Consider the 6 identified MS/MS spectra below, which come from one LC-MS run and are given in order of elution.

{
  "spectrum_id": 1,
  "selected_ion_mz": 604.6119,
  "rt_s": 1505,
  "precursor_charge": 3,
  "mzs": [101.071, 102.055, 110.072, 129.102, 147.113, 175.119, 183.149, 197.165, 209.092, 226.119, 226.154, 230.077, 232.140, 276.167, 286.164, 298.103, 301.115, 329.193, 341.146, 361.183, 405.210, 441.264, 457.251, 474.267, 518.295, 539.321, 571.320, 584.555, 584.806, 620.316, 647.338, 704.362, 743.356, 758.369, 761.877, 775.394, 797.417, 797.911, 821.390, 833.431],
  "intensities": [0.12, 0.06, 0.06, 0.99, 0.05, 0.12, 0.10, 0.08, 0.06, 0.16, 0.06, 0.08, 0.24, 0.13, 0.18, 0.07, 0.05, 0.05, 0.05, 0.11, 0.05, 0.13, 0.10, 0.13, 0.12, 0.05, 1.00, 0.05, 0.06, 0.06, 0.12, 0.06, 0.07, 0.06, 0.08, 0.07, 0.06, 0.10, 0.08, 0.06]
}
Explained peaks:
175.119  y1 +R
276.167  y2 +T
405.210  y3 +E
518.295  y4 +L
647.338  y5 +E
775.394  y6 +Q
743.356  b6
758.369  y6-NH3
101.071  imm(Q)
102.055  imm(E)
Match: KQELEDM[Oxidation]M[Oxidation]QELETR, probability 90%
Bond coverage: 7 of 13
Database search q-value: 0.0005

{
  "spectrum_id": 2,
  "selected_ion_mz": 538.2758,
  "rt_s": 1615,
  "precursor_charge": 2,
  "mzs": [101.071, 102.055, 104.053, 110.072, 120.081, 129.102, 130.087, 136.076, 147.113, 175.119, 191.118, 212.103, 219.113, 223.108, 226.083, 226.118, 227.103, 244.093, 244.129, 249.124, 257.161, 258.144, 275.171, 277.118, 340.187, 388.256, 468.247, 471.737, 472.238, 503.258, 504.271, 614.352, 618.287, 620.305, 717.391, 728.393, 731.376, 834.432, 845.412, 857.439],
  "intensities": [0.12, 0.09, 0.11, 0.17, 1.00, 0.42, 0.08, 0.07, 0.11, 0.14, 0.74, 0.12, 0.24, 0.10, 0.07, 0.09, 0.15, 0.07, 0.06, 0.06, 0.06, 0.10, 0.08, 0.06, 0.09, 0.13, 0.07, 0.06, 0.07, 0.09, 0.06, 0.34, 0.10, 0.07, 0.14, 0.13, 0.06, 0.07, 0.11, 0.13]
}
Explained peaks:
147.113  y1 +K
275.171  y2 +Q
388.256  y3 +L
614.352  y5 +PE
728.393  y6 +N
857.439  y7 +E
219.113  b2 +AF
129.102  y1-H2O
130.087  y1-NH3
257.161  y2-H2O
258.144  y2-NH3
191.118  a2
212.103  internal NP
226.083  internal EN-H2O
227.103  internal PE
244.093  internal EN
249.124  internal FE-CO
277.118  internal FE
340.187  internal PEL
468.247  internal PELQ
101.071  imm(Q)
102.055  imm(E)
120.081  imm(F)
Match: AFENPELQK, probability 99%
Bond coverage: 6 of 8
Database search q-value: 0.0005
Protein match: Tyrosine--tRNA ligase (TyrRS, Q9VV60)
Position in protein: 329-337

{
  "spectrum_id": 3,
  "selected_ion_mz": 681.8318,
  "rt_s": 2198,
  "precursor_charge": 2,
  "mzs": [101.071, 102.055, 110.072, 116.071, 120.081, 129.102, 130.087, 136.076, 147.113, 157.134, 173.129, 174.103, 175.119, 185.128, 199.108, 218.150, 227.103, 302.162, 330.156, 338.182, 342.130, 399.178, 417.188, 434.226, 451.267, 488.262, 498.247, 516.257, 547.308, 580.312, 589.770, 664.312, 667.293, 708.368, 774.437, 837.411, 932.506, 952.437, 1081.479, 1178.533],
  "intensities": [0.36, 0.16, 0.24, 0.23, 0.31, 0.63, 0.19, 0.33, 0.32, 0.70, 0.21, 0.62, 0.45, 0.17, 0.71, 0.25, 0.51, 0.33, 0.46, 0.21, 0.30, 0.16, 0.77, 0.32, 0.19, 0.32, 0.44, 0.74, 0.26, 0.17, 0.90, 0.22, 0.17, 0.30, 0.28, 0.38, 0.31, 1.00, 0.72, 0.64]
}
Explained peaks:
175.119  y1 +R
338.182  y2 +Y
451.267  y3 +L
580.312  y4 +E
708.368  y5 +Q
837.411  y6 +E
952.437  y7 +D
1081.479  y8 +E
1178.533  y9 +P
589.770  y9++
185.128  b2 +AL
157.134  a2
342.130  internal PED
101.071  imm(Q)
102.055  imm(E)
136.076  imm(Y)
Match: ALPEDEQELYR, probability 99%
Bond coverage: 9 of 10
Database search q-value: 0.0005
Protein match: Signal recognition particle subunit SRP68 (Srp68, Q9VSS2)
Position in protein: 199-209

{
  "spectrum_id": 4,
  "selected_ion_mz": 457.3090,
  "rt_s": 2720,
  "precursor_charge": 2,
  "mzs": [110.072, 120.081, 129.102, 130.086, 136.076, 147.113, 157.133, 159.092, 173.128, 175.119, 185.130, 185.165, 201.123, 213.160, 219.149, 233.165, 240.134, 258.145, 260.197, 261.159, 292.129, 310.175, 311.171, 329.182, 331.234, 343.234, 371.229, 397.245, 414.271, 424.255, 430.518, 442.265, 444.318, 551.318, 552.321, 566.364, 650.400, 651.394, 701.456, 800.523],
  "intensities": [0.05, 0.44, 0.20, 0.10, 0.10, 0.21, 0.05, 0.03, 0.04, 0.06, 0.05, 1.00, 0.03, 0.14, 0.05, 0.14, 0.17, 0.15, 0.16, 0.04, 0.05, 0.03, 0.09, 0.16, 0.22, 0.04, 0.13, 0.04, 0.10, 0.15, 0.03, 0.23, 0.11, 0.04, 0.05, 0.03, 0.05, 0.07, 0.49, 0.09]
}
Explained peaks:
147.113  y1 +K
260.197  y2 +I
331.234  y3 +A
444.318  y4 +I
701.456  y7 +GSI
800.523  y8 +V
213.160  b2 +LV
129.102  y1-H2O
130.086  y1-NH3
185.165  a2
157.133  internal IA-CO
173.128  internal SI-CO
185.130  internal IA
201.123  internal SI
240.134  internal GSI-H2O
258.145  internal GSI
371.229  internal GSII
Match: LVGSIIAIK, probability 99%
Bond coverage: 6 of 8
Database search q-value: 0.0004

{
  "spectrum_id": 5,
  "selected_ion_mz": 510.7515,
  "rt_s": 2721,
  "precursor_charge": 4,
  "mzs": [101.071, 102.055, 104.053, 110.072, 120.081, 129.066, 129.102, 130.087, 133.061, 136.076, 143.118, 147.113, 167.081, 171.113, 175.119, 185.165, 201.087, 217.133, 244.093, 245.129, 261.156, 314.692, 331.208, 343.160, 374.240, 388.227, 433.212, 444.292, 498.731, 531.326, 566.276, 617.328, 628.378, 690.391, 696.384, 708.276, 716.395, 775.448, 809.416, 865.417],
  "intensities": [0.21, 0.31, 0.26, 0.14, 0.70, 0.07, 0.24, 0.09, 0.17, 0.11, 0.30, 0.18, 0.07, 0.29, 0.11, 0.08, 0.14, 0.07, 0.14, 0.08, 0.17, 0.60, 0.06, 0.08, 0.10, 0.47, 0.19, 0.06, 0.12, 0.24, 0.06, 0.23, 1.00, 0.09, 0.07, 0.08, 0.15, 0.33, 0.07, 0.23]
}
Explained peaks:
147.113  y1 +K
261.156  y2 +N
374.240  y3 +L
617.328  y5 +DQ
716.395  y6 +V
566.276  b5
865.417  b8 +VAE
433.212  b8++
498.731  b9++ +M
129.102  y1-H2O
130.087  y1-NH3
343.160  internal QVD
101.071  imm(Q)
102.055  imm(E)
104.053  imm(M)
110.072  imm(H)
Match: KHNDAVAEMAEQVDQLNK, probability 90%
Bond coverage: 8 of 17
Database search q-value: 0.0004

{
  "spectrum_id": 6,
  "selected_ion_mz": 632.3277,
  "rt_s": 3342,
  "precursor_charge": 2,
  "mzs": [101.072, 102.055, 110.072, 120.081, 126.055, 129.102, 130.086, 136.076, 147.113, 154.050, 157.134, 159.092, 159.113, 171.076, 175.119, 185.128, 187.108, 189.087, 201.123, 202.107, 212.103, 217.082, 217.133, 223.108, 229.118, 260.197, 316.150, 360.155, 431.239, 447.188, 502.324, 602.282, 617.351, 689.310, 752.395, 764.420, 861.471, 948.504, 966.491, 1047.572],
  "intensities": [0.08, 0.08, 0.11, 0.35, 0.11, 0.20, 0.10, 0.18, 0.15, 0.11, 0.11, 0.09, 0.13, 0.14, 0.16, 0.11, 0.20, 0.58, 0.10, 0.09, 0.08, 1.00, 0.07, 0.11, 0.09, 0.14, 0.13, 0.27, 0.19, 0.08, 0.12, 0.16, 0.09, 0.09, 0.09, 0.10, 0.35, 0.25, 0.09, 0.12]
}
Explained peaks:
147.113  y1 +K
260.197  y2 +L
502.324  y4 +LE
617.351  y5 +D
764.420  y6 +F
861.471  y7 +P
431.239  y7++
948.504  y8 +S
1047.572  y9 +V
217.082  b2 +SE
316.150  b3 +V
129.102  y1-H2O
130.086  y1-NH3
189.087  a2
159.113  internal VS-CO
187.108  internal VS
201.123  internal EV-CO
229.118  internal EV
360.155  internal PFD
447.188  internal SPFD
602.282  internal PFDLE
102.055  imm(E)
120.081  imm(F)
Match: SEVSPFDLELK, probability 99%
Bond coverage: 8 of 10
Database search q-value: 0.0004
Protein match: Phosphoribosylformylglycinamidine synthase (Pfas, P35421)
Position in protein: 628-638

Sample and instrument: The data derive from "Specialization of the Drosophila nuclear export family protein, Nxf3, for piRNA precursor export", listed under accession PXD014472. Derived from Drosophila melanogaster. The study asks how piRNA precursors from dual-strand clusters in Drosophila ovaries are exported from the nucleus, and identifies Bootlegger and Nxf3 as required factors. Nxf3 was immunoprecipitated from wild-type ovaries and its co-purifying proteins were identified by mass spectrometry. Ovaries from about 100 w1118 flies lysed in RIPA buffer, Nxf3 immunoprecipitated with an antibody on protein A/G magnetic beads, trypsin-digested on beads, analysed on a Q Exactive HF and searched with SequestHT in Proteome Discoverer 2.2. Conditions of this sample: strain: w1118; material: ovary; genotype: wild type (control); time: 3-5 days old; treatment: Nxf3 immunoprecipitation; extract: anti-Nxf3 immunoprecipitate, on-bead trypsin digest. The peptides come from proteins digested with trypsin. The measurements used Q Exactive HF as the mass spectrometer and HCD for fragmentation.